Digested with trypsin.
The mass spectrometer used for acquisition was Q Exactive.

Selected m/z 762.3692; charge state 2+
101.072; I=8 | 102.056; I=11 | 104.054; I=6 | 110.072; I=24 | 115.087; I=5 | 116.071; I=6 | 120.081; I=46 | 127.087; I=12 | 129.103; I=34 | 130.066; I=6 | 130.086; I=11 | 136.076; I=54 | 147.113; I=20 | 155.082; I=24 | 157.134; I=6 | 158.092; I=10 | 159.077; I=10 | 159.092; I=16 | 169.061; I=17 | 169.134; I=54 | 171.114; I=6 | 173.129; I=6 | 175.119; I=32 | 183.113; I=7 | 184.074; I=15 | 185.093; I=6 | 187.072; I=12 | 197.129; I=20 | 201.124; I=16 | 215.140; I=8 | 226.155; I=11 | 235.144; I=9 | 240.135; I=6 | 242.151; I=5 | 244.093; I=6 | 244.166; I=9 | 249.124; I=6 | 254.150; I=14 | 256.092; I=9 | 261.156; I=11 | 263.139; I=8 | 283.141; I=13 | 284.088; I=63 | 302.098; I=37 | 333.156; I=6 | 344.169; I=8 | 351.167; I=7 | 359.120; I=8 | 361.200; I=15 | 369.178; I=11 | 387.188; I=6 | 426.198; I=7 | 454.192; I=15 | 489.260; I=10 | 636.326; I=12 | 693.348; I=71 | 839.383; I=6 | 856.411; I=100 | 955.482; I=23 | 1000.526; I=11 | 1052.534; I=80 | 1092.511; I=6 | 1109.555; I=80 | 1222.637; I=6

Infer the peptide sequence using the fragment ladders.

Precursor (2+) at m/z 762.3692: neutral mass 1522.724 Da.

y series, C-terminal residue first, counted from water plus a proton (19.018):
y1 175.119: +156.101 = R
y2 361.200: +186.081 = W
y3 489.260: +128.060 = Q
y4 636.326: +147.066 = F
y5 693.348: +57.022 = G
y6 856.411: +163.063 = Y
y7 955.482: +99.071 = V
y8 1052.534: +97.052 = P
y9 1109.555: +57.021 = G
y10 1222.637: +113.082 = L/I
Subtract the last y ion from the whole peptide (MH+): 301.09 = tentatively D + W, order unknown

b ladder, read from the N-terminal end, beginning with a proton (1.007):
b? 187.072: +186.065 = tentatively W, or A + D, or E + G, order unknown
b? 302.098: +115.026 = D

Putting the steps together: [186.065]DLGPVYGFQWR. This is not a full sequence. Read L as L or I.

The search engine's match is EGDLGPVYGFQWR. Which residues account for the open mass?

- EG: calculated 186.064, observed 186.065
The peptide's calculated mass is 1522.720 Da.

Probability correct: 99%
Interpreted peaks: {"y1": 175.119, "y2": 361.200, "y3": 489.260, "y4": 636.326, "y5": 693.348, "y6": 856.411, "y7": 955.482, "y8": 1052.534, "y9": 1109.555, "y10": 1222.637, "b2": 187.072, "b3": 302.098, "y1-NH3": 158.092, "y2-NH3": 344.169, "y6-NH3": 839.383, "b2-H2O": 169.061, "b3-H2O": 284.088, "b5-H2O": 454.192, "a1": 102.056, "a2": 159.077, "int(GP-CO)": 127.087, "int(GP)": 155.082, "int(PV-CO)": 169.134, "int(LG)": 171.114, "int(PV)": 197.129, "int(VY-CO)": 235.144, "int(GPV)": 254.150, "int(VY)": 263.139, "int(GFQ)": 333.156, "Q immonium": 101.072, "F immonium": 120.081, "Y immonium": 136.076, "W immonium": 159.092}